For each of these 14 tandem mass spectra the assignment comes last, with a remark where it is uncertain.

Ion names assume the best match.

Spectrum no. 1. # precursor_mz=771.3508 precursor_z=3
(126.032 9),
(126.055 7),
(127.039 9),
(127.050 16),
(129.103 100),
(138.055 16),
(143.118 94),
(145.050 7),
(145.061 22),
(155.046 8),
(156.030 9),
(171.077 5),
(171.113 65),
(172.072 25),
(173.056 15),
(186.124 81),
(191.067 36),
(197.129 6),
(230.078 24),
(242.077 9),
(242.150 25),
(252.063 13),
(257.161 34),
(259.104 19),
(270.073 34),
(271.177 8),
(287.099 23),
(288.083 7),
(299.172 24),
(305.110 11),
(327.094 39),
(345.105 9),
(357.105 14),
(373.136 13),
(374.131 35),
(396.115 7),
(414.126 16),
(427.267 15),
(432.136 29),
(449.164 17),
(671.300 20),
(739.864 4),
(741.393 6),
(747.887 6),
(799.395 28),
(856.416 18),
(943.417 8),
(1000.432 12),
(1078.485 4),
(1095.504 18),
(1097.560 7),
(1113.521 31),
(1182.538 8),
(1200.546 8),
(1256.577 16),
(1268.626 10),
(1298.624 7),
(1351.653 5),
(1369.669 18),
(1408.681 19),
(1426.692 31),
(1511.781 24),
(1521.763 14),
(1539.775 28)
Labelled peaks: no assignments
Likeliest peptide: no confident match
Observed mass: 2311.031 Da

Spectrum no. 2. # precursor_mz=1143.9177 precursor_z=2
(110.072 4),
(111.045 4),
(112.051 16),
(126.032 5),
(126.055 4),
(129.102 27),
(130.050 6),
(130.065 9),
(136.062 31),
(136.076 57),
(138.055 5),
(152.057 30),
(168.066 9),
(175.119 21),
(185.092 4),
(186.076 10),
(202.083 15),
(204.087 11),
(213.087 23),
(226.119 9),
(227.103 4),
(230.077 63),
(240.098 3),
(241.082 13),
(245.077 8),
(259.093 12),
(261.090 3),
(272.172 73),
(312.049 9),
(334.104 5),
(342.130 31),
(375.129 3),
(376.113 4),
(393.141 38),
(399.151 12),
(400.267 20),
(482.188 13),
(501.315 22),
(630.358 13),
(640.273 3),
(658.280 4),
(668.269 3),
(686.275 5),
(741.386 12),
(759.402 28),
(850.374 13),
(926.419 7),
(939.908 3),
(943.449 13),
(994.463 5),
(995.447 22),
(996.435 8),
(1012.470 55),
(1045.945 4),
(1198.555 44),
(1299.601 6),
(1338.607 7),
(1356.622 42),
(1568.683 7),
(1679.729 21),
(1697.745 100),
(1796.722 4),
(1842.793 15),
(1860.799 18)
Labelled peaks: y1 +R = 175.119; y2 +P = 272.172; y3 +K = 400.267; y4 +T = 501.315; y5 +E = 630.358; y6 +E = 759.402; b2 +ND = 230.077; b3 +Y = 393.141; y6-H2O = 741.386; y8-H3PO4 = 943.449; b3-H2O = 375.129; b3-NH3 = 376.113; a2 = 202.083; int. PDE = 342.130; int. PDEG = 399.151; int. PDEGTW = 686.275; immonium Y = 136.076
Likeliest peptide: NDYPDEGTWS(ph)S(ph)DEETKPR picked at isotope +1
P(correct): 75%
Alternatives: NDYPDEGT(ph)WSS(ph)DEETKPR picked at isotope +1 - 20%
Localization is not certain.
Observed mass: 2285.821 Da (M+1 peak)

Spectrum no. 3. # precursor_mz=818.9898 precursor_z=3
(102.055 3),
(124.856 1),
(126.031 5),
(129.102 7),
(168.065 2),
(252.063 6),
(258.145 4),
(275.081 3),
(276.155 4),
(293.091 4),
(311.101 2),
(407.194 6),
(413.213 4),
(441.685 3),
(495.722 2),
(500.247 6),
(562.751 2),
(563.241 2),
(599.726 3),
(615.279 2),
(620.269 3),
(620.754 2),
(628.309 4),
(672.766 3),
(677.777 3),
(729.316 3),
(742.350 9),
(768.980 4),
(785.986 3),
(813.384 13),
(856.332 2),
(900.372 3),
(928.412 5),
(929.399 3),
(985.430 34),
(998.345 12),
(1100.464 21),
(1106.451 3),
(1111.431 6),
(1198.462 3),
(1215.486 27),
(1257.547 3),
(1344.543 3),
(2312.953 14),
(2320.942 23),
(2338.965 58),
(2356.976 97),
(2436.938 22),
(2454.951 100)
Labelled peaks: y2 +EK = 276.155; y3 +H = 413.213; y4 +S = 500.247; y5 +Q = 628.309; y6 +N = 742.350; y7 +A = 813.384; y7++ = 407.194; y8 +D = 928.412; y9 +G = 985.430; y10 +N(deam) = 1100.464; y11 +D = 1215.486; y12 +E = 1344.543; y12++ = 672.766; y13++ +L = 729.316; b2 +KE = 258.145; b5 +NEN = 615.279; b8 +T(ph)SD = 998.345; b9 +L = 1111.431; y1-H2O = 129.102; y11-NH3 = 1198.462; y11-NH3++ = 599.726; b8-H3PO4 = 900.372; b11-H3PO4 = 1257.547; parent = 2454.951; immonium E = 102.055
Likeliest peptide: KENENT(ph)SDLEDN(deam)GDANQSHEK
P(correct): 90%
Error: +0.8 ppm; Observed mass: 2453.948 Da

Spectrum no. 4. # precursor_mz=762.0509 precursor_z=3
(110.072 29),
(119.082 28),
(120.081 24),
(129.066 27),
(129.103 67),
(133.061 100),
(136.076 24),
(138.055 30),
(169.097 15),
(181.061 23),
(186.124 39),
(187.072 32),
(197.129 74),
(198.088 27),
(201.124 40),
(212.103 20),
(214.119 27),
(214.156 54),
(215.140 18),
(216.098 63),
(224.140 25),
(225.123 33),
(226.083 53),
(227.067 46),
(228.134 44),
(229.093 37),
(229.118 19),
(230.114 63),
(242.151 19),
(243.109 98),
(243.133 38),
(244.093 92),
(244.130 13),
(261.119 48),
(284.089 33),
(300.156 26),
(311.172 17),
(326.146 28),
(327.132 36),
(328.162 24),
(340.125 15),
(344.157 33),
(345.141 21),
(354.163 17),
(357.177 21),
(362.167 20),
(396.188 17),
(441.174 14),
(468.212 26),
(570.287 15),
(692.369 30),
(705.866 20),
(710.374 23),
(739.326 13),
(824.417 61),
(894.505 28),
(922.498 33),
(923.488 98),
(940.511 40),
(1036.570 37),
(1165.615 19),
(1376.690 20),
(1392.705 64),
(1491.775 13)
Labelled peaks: y1 +N = 133.061; y2 +Q = 261.119; y3 +T = 362.167; b2 +QL = 242.151; b8 = 940.511; b12++ = 705.866; y2-H2O = 243.109; y2-NH3 = 244.093; y3-H2O = 344.157; y3-NH3 = 345.141; b2-H2O = 224.140; b2-NH3 = 225.123; b3-NH3 = 354.163; b4-H2O = 468.212; b6-NH3 = 710.374; b7-NH3 = 824.417; b8-H2O = 922.498; b8-NH3 = 923.488; b9-NH3 = 1036.570; b10-NH3 = 1165.615; b12-H2O = 1392.705; b13-H2O = 1491.775; a2 = 214.156; int. GEL = 300.156; int. NNV = 328.162; int. LEN = 357.177
Likeliest peptide: QLEDKINVLENNVGELNTQN
P(correct): 90%
Error: -1.5 ppm; Observed mass: 2283.131 Da

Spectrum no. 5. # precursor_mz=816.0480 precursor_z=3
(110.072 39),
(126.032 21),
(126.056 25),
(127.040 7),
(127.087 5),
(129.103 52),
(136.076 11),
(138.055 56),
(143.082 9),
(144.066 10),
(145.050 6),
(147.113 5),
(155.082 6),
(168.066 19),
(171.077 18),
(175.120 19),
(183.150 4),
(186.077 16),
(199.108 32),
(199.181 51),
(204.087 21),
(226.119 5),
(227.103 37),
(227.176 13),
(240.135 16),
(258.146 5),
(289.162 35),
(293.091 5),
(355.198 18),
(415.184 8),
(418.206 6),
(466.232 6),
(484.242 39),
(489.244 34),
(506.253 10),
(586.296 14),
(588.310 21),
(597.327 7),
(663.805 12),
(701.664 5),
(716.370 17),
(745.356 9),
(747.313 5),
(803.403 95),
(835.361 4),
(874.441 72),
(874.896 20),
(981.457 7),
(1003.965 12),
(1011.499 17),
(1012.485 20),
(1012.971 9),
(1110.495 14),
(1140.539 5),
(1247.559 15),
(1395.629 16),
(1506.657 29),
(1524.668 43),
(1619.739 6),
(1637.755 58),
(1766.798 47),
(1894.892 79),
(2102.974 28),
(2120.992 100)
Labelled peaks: y1 +R = 175.120; y2 +N = 289.162; y3 +E = 418.206; y4 +A = 489.244; y5 +V = 588.310; y6 +Q = 716.370; y7 +S = 803.403; y8 +A = 874.441; y9 +H = 1011.499; y9++ = 506.253; y10 +E = 1140.539; y12++ +GE = 663.805; y13++ +S(ph) = 747.313; b2 +IL = 227.176; y13-H3PO4 = 1395.629; y14-H3PO4 = 1524.668; y15-H3PO4 = 1637.755; y16-H3PO4 = 1766.798; y17-H3PO4 = 1894.892; y19-H3PO4 = 2120.992; a2 = 199.181; int. PE-CO = 199.108; int. PE = 227.103; int. EK-H2O = 240.135; int. EK = 258.146; int. PEK = 355.198; int. PEKE = 484.242; int. PEKEI = 597.327; immonium H = 110.072
Likeliest peptide: ILPEKEIES(ph)GEEHASQVAENR picked at isotope +1
P(correct): 99%
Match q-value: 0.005; Observed mass: 2445.122 Da (M+1 peak)

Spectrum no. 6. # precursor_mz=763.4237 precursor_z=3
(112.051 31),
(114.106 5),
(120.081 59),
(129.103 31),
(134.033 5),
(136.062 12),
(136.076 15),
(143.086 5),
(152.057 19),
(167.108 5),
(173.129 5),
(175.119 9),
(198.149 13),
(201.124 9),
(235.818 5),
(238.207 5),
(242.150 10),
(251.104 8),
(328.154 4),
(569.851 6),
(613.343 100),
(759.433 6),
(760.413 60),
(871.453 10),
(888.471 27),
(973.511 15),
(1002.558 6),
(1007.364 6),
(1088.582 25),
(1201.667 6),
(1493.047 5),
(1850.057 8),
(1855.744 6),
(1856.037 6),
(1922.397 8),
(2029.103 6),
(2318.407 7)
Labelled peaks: y1 +R = 175.119; y5 = 613.343; y6 +F = 760.413; y7 +Q = 888.471; y9 +SL = 1088.582; y10 +L = 1201.667; b8 = 973.511; int. LS-CO = 173.129; int. LS = 201.124; int. QL = 242.150; immonium F = 120.081
Likeliest peptide: KIFDINNQLLSLQFPLNNR picked at isotope +1
P(correct): 90%
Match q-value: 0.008; Observed mass: 2287.249 Da (M+1 peak)

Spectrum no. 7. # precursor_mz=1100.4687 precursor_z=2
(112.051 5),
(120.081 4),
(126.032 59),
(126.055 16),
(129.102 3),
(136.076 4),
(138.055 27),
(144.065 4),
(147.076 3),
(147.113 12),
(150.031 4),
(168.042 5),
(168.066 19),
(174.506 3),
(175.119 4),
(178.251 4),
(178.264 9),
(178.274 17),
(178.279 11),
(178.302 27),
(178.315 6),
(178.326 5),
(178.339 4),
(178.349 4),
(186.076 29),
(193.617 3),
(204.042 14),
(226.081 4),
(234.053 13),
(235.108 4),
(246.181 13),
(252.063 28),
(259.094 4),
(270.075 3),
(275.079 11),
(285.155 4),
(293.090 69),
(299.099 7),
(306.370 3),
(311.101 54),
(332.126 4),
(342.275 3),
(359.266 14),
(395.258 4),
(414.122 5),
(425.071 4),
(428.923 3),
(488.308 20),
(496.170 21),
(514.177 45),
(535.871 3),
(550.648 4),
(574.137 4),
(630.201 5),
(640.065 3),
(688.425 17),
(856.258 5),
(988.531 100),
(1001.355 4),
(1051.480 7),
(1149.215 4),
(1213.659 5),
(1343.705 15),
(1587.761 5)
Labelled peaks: y1 +K = 147.113; y2 +V = 246.181; y3 +L = 359.266; y4 +E = 488.308; y6 +SI = 688.425; y9 +GNE = 988.531; y12 +NQL = 1343.705; y1-H2O = 129.102; b3-H3PO4 = 299.099; b4-H3PO4 = 414.122; b6-H3PO4 = 630.201; parent-H3PO4++ = 1051.480; int. LGN = 285.155
Likeliest peptide: NDS(ph)DTDENQLGNESIELVK
P(correct): 80%
Alternatives: NDSDT(ph)DENQLGNESIELVK - 20%
Localization is not certain.
Observed mass: 2198.923 Da

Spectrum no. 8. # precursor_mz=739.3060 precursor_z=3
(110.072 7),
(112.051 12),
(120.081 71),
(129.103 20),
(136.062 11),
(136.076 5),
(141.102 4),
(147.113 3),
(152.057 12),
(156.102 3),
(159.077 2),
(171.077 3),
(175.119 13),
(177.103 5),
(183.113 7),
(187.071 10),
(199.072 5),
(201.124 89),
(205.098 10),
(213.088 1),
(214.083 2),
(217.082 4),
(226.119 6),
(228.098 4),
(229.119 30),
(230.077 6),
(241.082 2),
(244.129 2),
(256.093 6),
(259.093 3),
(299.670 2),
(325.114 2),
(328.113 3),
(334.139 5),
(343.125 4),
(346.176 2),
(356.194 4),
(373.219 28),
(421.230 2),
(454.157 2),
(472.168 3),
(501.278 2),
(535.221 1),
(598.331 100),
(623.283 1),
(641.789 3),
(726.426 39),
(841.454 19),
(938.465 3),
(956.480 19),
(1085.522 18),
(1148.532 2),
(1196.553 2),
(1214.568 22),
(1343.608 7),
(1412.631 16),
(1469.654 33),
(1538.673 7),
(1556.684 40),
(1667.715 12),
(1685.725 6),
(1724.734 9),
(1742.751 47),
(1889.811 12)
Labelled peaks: y1 +R = 175.119; y3 +PT = 373.219; y4 +Q = 501.278; y5 +P = 598.331; y5++ = 299.670; y6 +K = 726.426; y7 +D = 841.454; y7++ = 421.230; y8 +D = 956.480; y9 +E = 1085.522; y10 +E = 1214.568; y11 +E = 1343.608; b2 +DL = 229.119; y3-NH3 = 356.194; y8-H2O = 938.465; y10-H2O = 1196.553; y12-H3PO4 = 1412.631; y13-H3PO4 = 1469.654; y14-H3PO4 = 1556.684; y15-H3PO4 = 1685.725; y16-H3PO4 = 1742.751; y17-H3PO4 = 1889.811; a2 = 201.124; int. GE-CO = 159.077; int. FG-CO = 177.103; int. GE = 187.071; int. ES-H2O = 199.072; int. FG = 205.098; int. ES = 217.082; int. PQ = 226.119; int. EE-H2O = 241.082; int. DK = 244.129; int. EE = 259.093; int. FGE = 334.139; immonium F = 120.081
Likeliest peptide: DLFGESGS(ph)EEEDDKPQPTR
P(correct): 60%
Alternatives: DLFGES(ph)GSEEEDDKPQPTR - 35%
Localization is not certain.
Observed mass: 2214.896 Da

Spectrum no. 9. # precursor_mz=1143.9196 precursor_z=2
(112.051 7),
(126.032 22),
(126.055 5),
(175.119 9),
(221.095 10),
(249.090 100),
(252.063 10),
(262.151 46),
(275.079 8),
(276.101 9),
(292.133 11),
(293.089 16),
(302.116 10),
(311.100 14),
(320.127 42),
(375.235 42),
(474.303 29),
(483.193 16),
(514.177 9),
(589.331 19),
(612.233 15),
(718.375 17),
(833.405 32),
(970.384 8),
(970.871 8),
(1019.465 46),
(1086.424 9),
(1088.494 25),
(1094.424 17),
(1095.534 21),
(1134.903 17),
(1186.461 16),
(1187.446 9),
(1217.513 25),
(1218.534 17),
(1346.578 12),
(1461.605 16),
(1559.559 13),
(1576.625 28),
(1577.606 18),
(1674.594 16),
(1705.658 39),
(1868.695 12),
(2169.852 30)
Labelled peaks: y1 +R = 175.119; y2 +S = 262.151; y3 +L = 375.235; y4 +V = 474.303; y5 +D = 589.331; y6 +E = 718.375; y7 +D = 833.405; y9 +GE = 1019.465; y10 +S(ph) = 1186.461; y14 = 1674.594; b2 +M(ox)T = 249.090; b3 +A = 320.127; b4 +Y = 483.193; b5 +E = 612.233; y10-H3PO4 = 1088.494; y12-H3PO4 = 1346.578; y13-H3PO4 = 1461.605; y14-H3PO4 = 1576.625; y15-H3PO4 = 1705.658; y17-H3PO4++ = 970.384; b3-H2O = 302.116; a2 = 221.095; a3 = 292.133; parent-H3PO4++ = 1094.424; parent-NH3++ = 1134.903
Likeliest peptide: M(ox)TAYEDDEES(ph)GEDEDVLSR picked at isotope +1
P(correct): 99%
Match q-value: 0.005; Observed mass: 2285.825 Da (M+1 peak)

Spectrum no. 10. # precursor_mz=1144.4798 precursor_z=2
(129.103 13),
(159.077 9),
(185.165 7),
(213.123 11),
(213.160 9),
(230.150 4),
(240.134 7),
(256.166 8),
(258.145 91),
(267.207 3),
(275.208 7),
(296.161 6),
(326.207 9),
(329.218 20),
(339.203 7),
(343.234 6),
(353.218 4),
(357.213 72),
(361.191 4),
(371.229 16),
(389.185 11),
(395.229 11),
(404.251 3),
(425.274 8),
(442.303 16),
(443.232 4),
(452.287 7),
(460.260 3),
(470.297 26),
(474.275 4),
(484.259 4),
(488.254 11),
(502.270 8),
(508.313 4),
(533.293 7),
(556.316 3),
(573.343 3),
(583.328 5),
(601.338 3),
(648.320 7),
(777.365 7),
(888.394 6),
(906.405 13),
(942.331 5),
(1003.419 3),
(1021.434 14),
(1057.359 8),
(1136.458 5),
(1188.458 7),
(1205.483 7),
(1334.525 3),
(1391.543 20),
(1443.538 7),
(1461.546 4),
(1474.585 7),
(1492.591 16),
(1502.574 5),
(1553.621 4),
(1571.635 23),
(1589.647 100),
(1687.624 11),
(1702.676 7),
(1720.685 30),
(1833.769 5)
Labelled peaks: y2 +KK = 275.208; y3 +E = 404.251; y4 +E = 533.293; y5 +D = 648.320; y6 +E = 777.365; y7 +E = 906.405; y8 +D = 1021.434; y9 +D = 1136.458; y14 = 1687.624; b2 +TG = 159.077; b3 +V = 258.145; b4 +V = 357.213; b5 +I = 470.297; b6 +M = 601.338; y1-H2O = 129.103; y7-H2O = 888.394; y8-H2O = 1003.419; y10-H3PO4 = 1205.483; y11-H3PO4 = 1334.525; y12-H3PO4 = 1391.543; y13-H3PO4 = 1492.591; y14-H3PO4 = 1589.647; y15-H3PO4 = 1720.685; y16-H3PO4 = 1833.769; b3-H2O = 240.134; b4-H2O = 339.203; b5-H2O = 452.287; b6-H2O = 583.328; a3 = 230.150; a4 = 329.218; a5 = 442.303; a6 = 573.343; int. VI-CO = 185.165; int. VI = 213.160; int. GVV = 256.166; int. IMPT = 443.232
Likeliest peptide: TGVVIMPTGES(ph)DDEEDEEKK
P(correct): 98%
Error: -0.0 ppm; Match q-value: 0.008; Observed mass: 2286.945 Da

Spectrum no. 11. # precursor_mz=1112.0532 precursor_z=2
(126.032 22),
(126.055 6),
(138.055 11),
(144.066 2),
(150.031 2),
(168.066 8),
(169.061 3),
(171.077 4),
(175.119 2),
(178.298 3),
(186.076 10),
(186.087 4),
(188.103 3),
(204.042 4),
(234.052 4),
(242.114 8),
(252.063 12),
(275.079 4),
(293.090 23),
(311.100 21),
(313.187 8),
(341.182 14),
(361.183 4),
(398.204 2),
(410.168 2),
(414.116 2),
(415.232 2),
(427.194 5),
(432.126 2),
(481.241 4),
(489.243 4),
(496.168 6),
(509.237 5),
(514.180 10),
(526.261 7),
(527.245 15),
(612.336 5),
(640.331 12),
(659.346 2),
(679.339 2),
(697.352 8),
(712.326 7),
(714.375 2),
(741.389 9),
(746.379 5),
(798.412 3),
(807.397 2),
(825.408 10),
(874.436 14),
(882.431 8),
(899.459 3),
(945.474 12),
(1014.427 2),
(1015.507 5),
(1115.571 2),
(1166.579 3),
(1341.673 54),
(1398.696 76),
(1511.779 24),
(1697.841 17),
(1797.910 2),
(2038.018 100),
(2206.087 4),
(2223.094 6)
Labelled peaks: y1 +R = 175.119; y3 +GE = 361.183; y4 +Q = 489.243; y6 +GL = 659.346; y7 +S = 746.379; y9 +GA = 874.436; y10 +A = 945.474; y12 +GL = 1115.571; y14 +P(ox)P(ox) = 1341.673; y15 +G = 1398.696; y16 +I = 1511.779; y18 +GE = 1697.841; y22 = 2038.018; b2 +GQ = 186.087; b5 +P(ox)GA = 427.194; b6 +V = 526.261; b8 +GE = 712.326; b9 +I = 825.408; b10 +G = 882.431; b2-NH3 = 169.061; b5-NH3 = 410.168; b6-NH3 = 509.237; b9-H2O = 807.397; parent = 2223.094; int. P(ox)G = 171.077; int. QP(ox) = 242.114; int. LAGA = 313.187; int. P(ox)GAV = 341.182; int. P(ox)GAVG = 398.204; int. P(ox)GAVGE = 527.245
Likeliest peptide: GQP(ox)GAVGEIGP(ox)P(ox)GLAGASGLQGER
P(correct): 70%
Observed mass: 2222.092 Da

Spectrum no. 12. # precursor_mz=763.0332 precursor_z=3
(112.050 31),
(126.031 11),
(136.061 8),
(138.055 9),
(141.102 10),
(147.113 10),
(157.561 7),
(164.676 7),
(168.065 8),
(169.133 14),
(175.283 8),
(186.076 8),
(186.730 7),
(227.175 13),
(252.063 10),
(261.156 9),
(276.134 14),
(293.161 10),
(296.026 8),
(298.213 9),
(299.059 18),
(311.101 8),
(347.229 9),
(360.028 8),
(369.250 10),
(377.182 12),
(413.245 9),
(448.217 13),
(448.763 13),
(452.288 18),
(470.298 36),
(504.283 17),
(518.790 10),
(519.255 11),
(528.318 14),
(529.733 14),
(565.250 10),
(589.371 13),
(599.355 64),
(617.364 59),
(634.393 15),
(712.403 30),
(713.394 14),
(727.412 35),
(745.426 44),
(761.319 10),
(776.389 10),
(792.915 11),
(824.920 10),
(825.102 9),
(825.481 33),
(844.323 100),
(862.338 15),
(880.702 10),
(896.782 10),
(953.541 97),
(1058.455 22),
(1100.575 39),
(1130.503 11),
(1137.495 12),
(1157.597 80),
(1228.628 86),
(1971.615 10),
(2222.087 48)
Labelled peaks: y1 +K = 147.113; y3 +SI = 347.229; y6 +DLH = 712.403; y7 +I = 825.481; y7++ = 413.245; y8++ +A = 448.763; y9 +G = 953.541; y10 +M(ox) = 1100.575; y11 +G = 1157.597; y12 +A = 1228.628; b9 = 862.338; b11 +PV = 1058.455; b9-H2O = 844.323; a2 = 141.102
Likeliest peptide: APGPSS(ph)PTSPVAGM(ox)GAIDLHSIK picked at isotope +1
P(correct): 40%
Alternatives: APGPSSPTS(ph)PVAGM(ox)GAIDLHSIK picked at isotope +1 - 25%; APGPS(ph)SPTSPVAGM(ox)GAIDLHSIK picked at isotope +1 - 20%; APGPSSPT(ph)SPVAGM(ox)GAIDLHSIK picked at isotope +1 - 5%
Localization is not certain.
Observed mass: 2286.078 Da (M+1 peak)

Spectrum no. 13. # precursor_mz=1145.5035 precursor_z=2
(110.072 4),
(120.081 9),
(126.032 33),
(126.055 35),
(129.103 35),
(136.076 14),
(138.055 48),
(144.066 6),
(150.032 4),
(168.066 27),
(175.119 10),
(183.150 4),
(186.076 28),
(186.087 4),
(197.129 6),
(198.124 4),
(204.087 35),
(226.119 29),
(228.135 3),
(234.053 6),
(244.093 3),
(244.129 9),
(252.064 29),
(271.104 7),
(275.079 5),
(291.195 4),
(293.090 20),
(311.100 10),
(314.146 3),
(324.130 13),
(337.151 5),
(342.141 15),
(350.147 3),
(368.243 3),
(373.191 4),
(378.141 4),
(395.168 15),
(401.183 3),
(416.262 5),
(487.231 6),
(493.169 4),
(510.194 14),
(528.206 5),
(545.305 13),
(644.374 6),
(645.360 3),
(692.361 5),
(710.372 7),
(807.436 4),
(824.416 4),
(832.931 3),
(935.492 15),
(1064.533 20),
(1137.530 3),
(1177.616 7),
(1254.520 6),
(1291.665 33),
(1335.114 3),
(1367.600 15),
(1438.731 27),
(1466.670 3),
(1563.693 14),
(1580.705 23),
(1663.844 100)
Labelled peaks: y1 +R = 175.119; y3 +LQ = 416.262; y4 +E = 545.305; y5 +V = 644.374; y6 +Y = 807.436; y7 +Q = 935.492; y8 +E = 1064.533; y9 +L = 1177.616; y10 +N = 1291.665; y11 +F = 1438.731; y13 +PQ = 1663.844; b3-H3PO4 = 271.104; b4-H3PO4 = 342.141; b6-H3PO4 = 528.206; int. PQFN = 487.231; immonium F = 120.081; immonium Y = 136.076
Likeliest peptide: S(ph)SNAADPQFNLEQYVELQR picked at isotope +1
P(correct): 80%
Alternatives: SS(ph)NAADPQFNLEQYVELQR picked at isotope +1 - 10%
Localization is not certain.
Observed mass: 2288.992 Da (M+1 peak)

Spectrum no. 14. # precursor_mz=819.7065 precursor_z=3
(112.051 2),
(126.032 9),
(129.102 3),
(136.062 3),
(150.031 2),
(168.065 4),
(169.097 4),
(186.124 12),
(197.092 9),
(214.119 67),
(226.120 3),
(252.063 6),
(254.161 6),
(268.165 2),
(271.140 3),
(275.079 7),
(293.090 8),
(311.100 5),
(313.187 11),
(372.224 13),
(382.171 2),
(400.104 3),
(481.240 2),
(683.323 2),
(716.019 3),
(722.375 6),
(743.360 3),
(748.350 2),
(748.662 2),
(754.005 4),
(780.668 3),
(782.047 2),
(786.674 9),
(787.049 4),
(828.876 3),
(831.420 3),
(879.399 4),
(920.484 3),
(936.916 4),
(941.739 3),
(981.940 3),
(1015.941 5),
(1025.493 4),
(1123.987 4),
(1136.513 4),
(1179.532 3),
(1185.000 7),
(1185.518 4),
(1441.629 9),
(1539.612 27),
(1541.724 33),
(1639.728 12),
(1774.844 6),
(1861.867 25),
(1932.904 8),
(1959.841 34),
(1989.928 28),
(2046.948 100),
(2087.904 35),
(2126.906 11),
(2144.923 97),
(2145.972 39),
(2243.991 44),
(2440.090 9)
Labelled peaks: y3 +PQK = 372.224; y8 = 920.484; y14 = 1541.724; y15++ +D = 828.876; y16++ +T = 879.399; y17++ +N(deam) = 936.916; y18 +S = 1959.841; y19++ +A = 1015.941; y20 +G = 2087.904; y21 +G = 2144.923; y22 +V = 2243.991; y23++ +N = 1179.532; b2 +VN = 214.119; b3 +V = 313.187; y1-H2O = 129.102; y14-H3PO4++ = 722.375; y17-H3PO4 = 1774.844; y18-H3PO4 = 1861.867; y19-H3PO4 = 1932.904; y20-H3PO4 = 1989.928; y21-H3PO4 = 2046.948; y21-H2O = 2126.906; b2-NH3 = 197.092; b6-NH3 = 481.240; a2 = 186.124; parent-H3PO4+++ = 787.049; int. PQ = 226.120; int. NVG = 271.140
Likeliest peptide: VNVGGASN(deam)TDGPS(ph)RGSGEYAKPQK
P(correct): 90%
Error: +0.3 ppm; Observed mass: 2456.098 Da

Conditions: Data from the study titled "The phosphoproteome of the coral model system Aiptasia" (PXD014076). Organism: Exaiptasia diaphana. Enzymatic digestion was performed using trypsin. The peak lists were processed by MaxQuant, which moves fragments of known charge to their 1+ m/z.